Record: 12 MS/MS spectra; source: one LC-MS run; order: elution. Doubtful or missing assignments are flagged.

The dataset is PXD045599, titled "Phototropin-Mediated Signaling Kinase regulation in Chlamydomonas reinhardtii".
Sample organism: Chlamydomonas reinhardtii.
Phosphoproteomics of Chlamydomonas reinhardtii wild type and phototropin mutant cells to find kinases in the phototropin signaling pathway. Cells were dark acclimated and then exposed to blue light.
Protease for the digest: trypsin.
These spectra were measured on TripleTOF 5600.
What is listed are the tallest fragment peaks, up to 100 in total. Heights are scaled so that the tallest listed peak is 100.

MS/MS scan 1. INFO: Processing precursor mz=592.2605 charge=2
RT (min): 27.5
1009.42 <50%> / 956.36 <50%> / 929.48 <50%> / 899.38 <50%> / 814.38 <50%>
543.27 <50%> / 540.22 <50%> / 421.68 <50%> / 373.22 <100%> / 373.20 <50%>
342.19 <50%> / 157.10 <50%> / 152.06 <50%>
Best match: VGAGGGGSTS[Phospho]PTR - 60% or VGAGGGGS[Phospho]TSPTR - 20% or VGAGGGGST[Phospho]SPTR - 5%
These differ only in where the modification sits.
Labelled peaks for the first candidate:
- 157.10: b2+
- 373.22: y3+
- 421.68: y8++
- 540.22: y4+
- 543.27: p-H3PO4++
- 899.38: y9+
- 1009.42: y11-H2O+

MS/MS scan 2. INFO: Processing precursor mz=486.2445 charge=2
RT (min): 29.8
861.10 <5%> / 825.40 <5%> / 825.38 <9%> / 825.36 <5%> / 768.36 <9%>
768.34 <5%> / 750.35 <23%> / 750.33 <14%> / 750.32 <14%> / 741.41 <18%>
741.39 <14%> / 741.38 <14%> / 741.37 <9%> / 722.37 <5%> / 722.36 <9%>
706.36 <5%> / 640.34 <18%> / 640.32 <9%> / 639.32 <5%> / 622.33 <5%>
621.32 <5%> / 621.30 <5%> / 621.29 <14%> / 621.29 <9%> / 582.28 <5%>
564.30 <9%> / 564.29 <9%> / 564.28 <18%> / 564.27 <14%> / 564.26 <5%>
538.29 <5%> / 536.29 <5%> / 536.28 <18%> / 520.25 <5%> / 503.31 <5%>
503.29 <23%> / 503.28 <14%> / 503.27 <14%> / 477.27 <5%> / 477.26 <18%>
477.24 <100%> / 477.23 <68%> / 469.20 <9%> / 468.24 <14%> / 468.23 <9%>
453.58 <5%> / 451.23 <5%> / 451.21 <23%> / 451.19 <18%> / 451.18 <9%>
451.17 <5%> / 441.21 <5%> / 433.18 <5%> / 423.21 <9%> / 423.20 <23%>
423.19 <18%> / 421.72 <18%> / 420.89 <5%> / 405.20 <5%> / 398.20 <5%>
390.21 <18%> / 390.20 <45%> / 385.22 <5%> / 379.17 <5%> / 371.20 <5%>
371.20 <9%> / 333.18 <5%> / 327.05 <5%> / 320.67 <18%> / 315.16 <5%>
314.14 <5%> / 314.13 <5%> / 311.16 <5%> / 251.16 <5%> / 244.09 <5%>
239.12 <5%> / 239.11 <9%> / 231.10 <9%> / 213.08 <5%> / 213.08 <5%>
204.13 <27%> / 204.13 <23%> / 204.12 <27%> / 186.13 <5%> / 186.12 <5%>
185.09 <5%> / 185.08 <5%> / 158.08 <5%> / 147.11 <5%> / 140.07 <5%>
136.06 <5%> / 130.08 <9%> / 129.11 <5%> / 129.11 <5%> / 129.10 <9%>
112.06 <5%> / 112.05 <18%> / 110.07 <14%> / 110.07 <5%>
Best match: ETTHIGEGK - 99%
Residues the ladder does not order: none
Labelled peaks:
- 110.07: imm H
- 147.11: y1+
- 186.12: y2-H2O+
- 204.13: y2+
- 213.08: b2-H2O+
- 231.10: b2+
- 244.09: int GEG
- 314.13: b3-H2O+
- 315.16: y3-H2O+
- 320.67: y6++
- 333.18: y3+
- 371.20: y7++
- 390.20: y4+
- 421.72: y8++
- 441.21: a4+
- 451.19: b4-H2O+
- 469.20: b4+
- 477.23: p-H2O++
- 503.28: y5+
- 564.27: b5-H2O+
- 582.28: b5+
- 621.29: b6-H2O+
- 622.33: y6-H2O+
- 640.34: y6+
- 741.39: y7+
- 750.35: b7-H2O+
- 768.36: b7+
- 825.38: b8+
- 825.40: y8-NH3+

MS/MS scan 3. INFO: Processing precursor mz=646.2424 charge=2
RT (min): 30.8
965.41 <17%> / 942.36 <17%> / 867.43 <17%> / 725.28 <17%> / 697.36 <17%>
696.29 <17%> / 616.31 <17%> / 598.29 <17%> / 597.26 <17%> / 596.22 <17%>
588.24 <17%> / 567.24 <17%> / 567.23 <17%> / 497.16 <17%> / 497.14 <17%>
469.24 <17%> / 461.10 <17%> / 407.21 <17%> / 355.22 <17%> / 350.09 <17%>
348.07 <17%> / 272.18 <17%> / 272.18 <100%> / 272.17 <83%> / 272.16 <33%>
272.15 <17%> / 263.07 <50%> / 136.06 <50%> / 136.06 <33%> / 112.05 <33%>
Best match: M[Oxidation]DSM[Oxidation]VEGGT[Phospho]PR - 99%
Residues the ladder does not order: M1-D2, V5-E6, G7-T9, P10-R11
Labelled peaks:
- 263.07: b2+
- 272.18: y2+
- 497.14: b4+
- 567.23: y5+
- 597.26: p-H3PO4++
- 598.29: y6-H3PO4+
- 697.36: y7-H3PO4+
- 942.36: y8+
- 965.41: y9-CH4SO+

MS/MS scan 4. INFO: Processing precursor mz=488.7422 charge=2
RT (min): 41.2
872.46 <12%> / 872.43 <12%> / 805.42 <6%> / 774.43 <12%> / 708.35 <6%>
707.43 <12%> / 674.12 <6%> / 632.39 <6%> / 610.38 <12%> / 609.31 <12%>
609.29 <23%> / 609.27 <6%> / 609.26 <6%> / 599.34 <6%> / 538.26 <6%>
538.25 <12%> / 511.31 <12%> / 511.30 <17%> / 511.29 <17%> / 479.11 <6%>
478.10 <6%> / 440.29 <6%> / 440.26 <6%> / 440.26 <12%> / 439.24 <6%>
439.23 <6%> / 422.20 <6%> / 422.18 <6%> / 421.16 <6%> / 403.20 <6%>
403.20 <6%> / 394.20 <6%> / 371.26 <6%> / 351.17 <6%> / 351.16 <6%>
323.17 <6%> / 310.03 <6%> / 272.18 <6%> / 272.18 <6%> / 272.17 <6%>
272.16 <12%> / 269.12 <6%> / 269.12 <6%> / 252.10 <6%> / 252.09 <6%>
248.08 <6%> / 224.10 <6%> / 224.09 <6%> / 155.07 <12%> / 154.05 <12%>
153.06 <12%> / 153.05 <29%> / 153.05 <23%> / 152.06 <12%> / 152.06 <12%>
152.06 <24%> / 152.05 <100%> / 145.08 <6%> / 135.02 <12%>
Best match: NGPVAVS[Phospho]PR - 99%
Residues the ladder does not order: N1-G2, V6-S7, P8-R9
Labelled peaks:
- 252.10: b3-NH3+
- 269.12: b3+
- 272.17: y2+
- 351.17: b4-NH3+
- 394.20: y7-H2O++
- 403.20: y7++
- 421.16: y3-H2O+
- 422.20: b5-NH3+
- 439.23: b5+
- 440.26: y4-H3PO4+
- 511.30: y5-H3PO4+
- 538.25: y4+
- 609.27: y5+
- 708.35: y6+

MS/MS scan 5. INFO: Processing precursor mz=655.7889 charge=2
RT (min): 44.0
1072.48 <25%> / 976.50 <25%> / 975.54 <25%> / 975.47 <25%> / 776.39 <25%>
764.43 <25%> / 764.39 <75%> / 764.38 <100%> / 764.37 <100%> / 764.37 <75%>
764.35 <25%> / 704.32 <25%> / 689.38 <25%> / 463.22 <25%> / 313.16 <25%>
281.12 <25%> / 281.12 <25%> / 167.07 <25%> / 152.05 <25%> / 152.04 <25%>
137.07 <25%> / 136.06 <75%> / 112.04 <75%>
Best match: APS[Phospho]PNPGFSNSR - 90%
Residues the ladder does not order: A1-S3, P4-N5, P6-F8, S9-R12
Labelled peaks:
- 463.22: y4+
- 764.37: y7+
- 975.47: y9+

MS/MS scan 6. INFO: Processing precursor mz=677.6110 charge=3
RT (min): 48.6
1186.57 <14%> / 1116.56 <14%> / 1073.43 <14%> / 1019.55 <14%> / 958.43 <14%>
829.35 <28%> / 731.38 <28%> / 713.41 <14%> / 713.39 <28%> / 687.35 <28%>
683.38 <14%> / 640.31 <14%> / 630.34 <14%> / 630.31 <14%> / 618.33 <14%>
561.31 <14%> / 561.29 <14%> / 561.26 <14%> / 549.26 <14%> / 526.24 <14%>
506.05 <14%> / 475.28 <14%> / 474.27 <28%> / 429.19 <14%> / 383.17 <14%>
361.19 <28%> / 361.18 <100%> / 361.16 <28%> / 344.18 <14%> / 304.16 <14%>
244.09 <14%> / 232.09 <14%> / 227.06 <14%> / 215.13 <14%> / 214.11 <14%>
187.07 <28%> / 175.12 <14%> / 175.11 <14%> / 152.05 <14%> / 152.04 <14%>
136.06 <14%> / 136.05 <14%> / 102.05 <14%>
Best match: ELGEGGGGGDEDETS[Phospho]SLGER - 70% or ELGEGGGGGDEDET[Phospho]SSLGER - 10% or ELGEGGGGGDEDETSS[Phospho]LGER - 5%
These differ only in where the modification sits.
Labelled peaks for the first candidate:
- 175.12: y1+
- 244.09: int GEG
- 304.16: y2+
- 361.18: y3+
- 429.19: b4+
- 474.27: y4+
- 561.29: y5+
- 630.31: y6-H3PO4+
- 731.38: y7-H3PO4+
- 829.35: y7+
- 1073.43: y9+

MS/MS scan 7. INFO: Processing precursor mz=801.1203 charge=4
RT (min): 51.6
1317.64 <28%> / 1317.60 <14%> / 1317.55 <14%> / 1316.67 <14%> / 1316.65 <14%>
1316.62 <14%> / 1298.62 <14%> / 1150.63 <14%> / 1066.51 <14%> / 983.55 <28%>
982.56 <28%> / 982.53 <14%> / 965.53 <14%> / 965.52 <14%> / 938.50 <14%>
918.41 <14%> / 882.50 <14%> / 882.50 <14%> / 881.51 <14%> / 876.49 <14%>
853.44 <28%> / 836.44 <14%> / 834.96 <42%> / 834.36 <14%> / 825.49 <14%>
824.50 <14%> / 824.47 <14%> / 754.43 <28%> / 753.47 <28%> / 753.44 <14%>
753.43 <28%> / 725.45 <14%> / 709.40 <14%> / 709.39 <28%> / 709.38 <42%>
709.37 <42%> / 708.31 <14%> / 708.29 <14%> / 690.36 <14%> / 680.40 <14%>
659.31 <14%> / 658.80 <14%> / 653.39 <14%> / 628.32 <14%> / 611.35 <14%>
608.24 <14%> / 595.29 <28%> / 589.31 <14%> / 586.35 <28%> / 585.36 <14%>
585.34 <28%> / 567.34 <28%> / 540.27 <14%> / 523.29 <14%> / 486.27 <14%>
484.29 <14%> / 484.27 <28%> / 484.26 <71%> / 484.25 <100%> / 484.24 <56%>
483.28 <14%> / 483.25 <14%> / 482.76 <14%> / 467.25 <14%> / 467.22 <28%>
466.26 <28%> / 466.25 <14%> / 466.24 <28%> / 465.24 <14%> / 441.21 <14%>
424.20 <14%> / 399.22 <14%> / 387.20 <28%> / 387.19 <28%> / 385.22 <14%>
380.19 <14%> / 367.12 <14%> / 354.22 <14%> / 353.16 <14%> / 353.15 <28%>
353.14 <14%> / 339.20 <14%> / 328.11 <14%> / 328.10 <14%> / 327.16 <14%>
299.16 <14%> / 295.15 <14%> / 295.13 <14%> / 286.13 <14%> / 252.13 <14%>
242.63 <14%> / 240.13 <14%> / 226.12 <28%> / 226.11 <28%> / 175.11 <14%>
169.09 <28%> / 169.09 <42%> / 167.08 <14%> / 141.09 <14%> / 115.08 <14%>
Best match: KGQVATPAAGTPAVGGT[Phospho]PQPGSEEGS[Phospho]PQPPDR - 45% or KGQVATPAAGTPAVGGT[Phospho]PQPGS[Phospho]EEGSPQPPDR - 20% or KGQVATPAAGTPAVGGTPQPGS[Phospho]EEGS[Phospho]PQPPDR - 20%
These differ only in where the modification sits.
Labelled peaks for the first candidate:
- 242.63: y4++
- 380.19: int PQPG
- 387.20: y3+
- 466.24: y4-H2O+
- 483.25: b11-NH3++
- 484.25: y4+
- 484.29: b5+
- 585.34: b6+
- 595.29: y5-NH3+
- 709.37: y6+
- 753.43: b8+
- 824.47: b9+
- 836.44: b19-H3PO4++
- 982.53: b11+
- 1150.63: b13+

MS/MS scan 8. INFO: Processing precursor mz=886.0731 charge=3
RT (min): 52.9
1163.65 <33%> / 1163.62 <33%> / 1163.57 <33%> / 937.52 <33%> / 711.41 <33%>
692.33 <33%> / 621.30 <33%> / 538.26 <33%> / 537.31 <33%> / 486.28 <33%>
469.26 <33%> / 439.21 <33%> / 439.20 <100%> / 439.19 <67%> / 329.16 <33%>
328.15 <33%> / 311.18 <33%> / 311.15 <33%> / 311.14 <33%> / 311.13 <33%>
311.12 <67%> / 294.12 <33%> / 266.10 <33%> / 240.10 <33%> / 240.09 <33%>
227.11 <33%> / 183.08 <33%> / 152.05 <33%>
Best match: [Gln->pyro-Glu]-QQAQVTAAEDTAS[Phospho]EPEPEPKPVDR - 55% or [Gln->pyro-Glu]-QQAQVT[Phospho]AAEDTASEPEPEPKPVDR - 20% or [Gln->pyro-Glu]-QQAQVTAAEDT[Phospho]ASEPEPEPKPVDR - 15%
These differ only in where the modification sits.
Labelled peaks for the first candidate:
- 240.09: b2+
- 311.14: b3+
- 439.20: b4+
- 469.26: y8++
- 538.26: b5+
- 621.30: b6-H2O+
- 692.33: b7-H2O+
- 711.41: y6+
- 937.52: y8+
- 1163.62: y10+

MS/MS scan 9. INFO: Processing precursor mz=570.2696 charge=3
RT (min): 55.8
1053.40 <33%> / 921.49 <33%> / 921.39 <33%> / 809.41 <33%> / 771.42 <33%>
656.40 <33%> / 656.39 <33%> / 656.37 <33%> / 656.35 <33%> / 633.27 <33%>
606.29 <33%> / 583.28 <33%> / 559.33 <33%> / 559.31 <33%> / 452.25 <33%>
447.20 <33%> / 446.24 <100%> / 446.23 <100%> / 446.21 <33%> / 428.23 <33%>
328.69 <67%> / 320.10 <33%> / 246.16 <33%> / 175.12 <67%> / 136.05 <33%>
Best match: AGGGKGS[Phospho]DLDDPLAEAR - 90%
Residues the ladder does not order: A1-G6, S7-D10, A14-E15, A16-R17
Labelled peaks:
- 246.16: y2+
- 328.69: y6++
- 428.23: b6+
- 446.23: y4+
- 559.31: y5+
- 583.28: b13-H3PO4++
- 656.37: y6+
- 771.42: y7+
- 1053.40: b11+

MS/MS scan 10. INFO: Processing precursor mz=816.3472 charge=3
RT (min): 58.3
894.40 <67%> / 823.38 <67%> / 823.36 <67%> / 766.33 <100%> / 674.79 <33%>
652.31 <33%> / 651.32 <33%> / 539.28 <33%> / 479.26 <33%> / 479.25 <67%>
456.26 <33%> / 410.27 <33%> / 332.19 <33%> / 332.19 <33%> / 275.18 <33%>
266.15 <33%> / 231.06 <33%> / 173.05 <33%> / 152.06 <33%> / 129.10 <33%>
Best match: S[Phospho]PVATTASLDGDDDGAAGDGDFGAGK - 70% or SPVATTAS[Phospho]LDGDDDGAAGDGDFGAGK - 5% or SPVAT[Phospho]TASLDGDDDGAAGDGDFGAGK - 5% or SPVATT[Phospho]ASLDGDDDGAAGDGDFGAGK - 5%
These differ only in where the modification sits.
Labelled peaks for the first candidate:
- 231.06: int DD
- 266.15: b3-H3PO4+
- 275.18: y3+
- 332.19: y4+
- 479.26: y5+
- 539.28: b6-H3PO4+
- 651.32: y7+
- 766.33: y8+
- 823.36: y9+
- 894.40: y10+

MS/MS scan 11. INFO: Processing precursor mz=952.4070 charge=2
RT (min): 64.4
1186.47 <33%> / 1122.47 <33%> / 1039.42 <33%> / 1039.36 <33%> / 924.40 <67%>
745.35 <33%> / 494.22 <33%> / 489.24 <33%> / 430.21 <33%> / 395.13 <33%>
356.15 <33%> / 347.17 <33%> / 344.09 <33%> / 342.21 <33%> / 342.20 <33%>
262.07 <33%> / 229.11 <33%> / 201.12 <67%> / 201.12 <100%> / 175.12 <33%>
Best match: DIIM[Oxidation]NDFDDDTVM[Oxidation]GDR - 90%
Residues the ladder does not order: D1-I2, N5-D6, D8-M13, G14-D15
Labelled peaks:
- 175.12: y1+
- 201.12: a2+
- 229.11: b2+
- 342.20: b3+
- 347.17: y3+
- 430.21: y4-CH4SO+
- 489.24: b4+
- 745.35: y7-CH4SO+
- 1039.42: y9+
- 1186.47: y10+

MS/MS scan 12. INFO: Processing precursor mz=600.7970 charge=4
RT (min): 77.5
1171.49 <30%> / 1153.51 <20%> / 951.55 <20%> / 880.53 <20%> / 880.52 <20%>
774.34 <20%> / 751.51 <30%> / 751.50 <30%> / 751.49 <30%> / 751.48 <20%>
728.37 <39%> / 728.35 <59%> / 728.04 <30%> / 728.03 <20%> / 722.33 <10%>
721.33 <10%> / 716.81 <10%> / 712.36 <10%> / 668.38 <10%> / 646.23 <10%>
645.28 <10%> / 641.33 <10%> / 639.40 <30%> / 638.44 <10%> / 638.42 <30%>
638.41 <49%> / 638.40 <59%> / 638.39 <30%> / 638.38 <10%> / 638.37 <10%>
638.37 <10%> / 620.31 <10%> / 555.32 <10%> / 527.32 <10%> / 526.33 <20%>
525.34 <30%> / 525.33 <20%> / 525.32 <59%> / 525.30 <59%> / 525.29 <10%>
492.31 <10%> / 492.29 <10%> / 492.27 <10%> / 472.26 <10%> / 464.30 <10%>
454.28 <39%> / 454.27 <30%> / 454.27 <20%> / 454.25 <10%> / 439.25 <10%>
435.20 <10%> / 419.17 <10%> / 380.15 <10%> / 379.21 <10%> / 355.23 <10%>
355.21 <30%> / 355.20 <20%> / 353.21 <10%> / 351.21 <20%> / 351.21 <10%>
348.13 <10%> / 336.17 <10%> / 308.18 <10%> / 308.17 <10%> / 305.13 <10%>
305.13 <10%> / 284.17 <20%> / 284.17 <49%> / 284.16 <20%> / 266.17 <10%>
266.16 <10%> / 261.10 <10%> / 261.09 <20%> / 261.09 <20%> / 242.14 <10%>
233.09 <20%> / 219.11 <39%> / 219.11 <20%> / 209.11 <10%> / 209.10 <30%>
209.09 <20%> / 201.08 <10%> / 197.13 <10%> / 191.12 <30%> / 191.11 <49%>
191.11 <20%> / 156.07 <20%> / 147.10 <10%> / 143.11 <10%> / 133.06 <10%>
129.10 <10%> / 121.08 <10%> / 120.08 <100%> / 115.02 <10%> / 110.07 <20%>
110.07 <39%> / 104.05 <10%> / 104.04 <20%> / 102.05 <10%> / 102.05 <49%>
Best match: FAMESYFKGDSGEAELLAVAHK - 90%
Residues the ladder does not order: F1-A2, M3-E4, S5-E13, H21-K22
Labelled peaks:
- 102.05: imm E
- 110.07: imm H
- 191.12: a2+
- 219.11: b2+
- 284.17: y2+
- 355.21: y3+
- 454.28: y4+
- 525.32: y5+
- 638.39: y6+
- 641.33: y18+++
- 728.03: y20+++
- 728.37: y20+++ iso1
- 751.48: y7+
- 880.52: y8+
- 951.55: y9+